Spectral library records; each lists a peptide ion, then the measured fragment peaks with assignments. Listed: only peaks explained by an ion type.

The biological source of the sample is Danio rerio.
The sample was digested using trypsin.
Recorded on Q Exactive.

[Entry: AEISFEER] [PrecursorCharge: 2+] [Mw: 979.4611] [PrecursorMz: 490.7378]
[84.045,7] "imm E-H2O",
[86.097,100] "imm L/I",
[102.055,15] "imm E",
[120.081,13] "imm F",
[173.092,21] "a2",
[175.119,9] "y1",
[201.087,20] "b2",
[304.162,7] "y2",
[580.271,5] "y4",
[667.304,16] "y5",
[780.387,9] "y6"
$$$$
Assignment confidence: 0.98